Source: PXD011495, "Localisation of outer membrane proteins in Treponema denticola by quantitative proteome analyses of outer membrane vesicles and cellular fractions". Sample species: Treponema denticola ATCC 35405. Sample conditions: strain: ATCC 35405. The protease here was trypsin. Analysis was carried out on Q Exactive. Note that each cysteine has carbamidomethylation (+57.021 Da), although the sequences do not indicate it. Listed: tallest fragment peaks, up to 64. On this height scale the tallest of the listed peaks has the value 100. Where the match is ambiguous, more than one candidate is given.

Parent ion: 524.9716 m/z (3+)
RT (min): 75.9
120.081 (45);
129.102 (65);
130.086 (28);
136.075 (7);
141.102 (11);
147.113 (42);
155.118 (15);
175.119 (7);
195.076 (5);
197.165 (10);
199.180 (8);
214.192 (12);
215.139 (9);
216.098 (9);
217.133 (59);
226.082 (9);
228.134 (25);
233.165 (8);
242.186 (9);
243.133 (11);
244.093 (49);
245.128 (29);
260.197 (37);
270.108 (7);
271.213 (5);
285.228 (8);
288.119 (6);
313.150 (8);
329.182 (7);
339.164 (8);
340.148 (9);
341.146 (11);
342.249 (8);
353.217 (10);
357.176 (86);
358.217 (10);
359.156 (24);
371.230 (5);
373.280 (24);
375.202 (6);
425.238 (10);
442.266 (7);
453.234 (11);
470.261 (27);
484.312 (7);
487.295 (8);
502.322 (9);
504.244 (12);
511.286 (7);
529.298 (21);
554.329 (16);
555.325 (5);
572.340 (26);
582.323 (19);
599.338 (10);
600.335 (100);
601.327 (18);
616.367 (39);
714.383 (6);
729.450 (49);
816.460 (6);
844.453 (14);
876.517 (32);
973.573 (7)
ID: KIETGAPFLNELLK - almost certain
Elemental formula: C73H121N17O21
Precursor mass error: +0.4 ppm
Share of listed intensity explained: 83%
Bond coverage: 11 of 13
Protein match: Serine/threonine protein phosphatase family protein (TDE_2514, Q73JU7)
Position in protein: 40-53
Observed mass: 1571.893 Da
Annotation:
- 147.113: y1
- 260.197: y2
- 373.280: y3
- 502.322: y4
- 616.367: y5
- 729.450: y6
- 876.517: y7
- 973.573: y8
- 242.186: b2
- 371.230: b3
- 529.298: b5
- 600.335: b6
- 844.453: b8
- 129.102: y1-H2O
- 130.086: y1-NH3
- 484.312: y4-H2O
- 599.338: y5-NH3
- 353.217: b3-H2O
- 511.286: b5-H2O
- 582.323: b6-H2O
- 214.192: a2
- 572.340: a6
- 816.460: a8
- 215.139: internal IE-CO
- 216.098: internal NE-CO
- 217.133: internal PF-CO
- 226.082: internal NE-H2O
- 228.134: internal LN
- 243.133: internal IE
- 244.093: internal NE
- 245.128: internal PF
- 270.108: internal ETG-H2O
- 288.119: internal ETG
- 339.164: internal LNE-H2O
- 357.176: internal LNE
- 359.156: internal ETGA
- 375.202: internal FLN
- 470.261: internal LNEL
- 504.244: internal FLNE
- 714.383: internal PFLNEL
- 120.081: imm(F)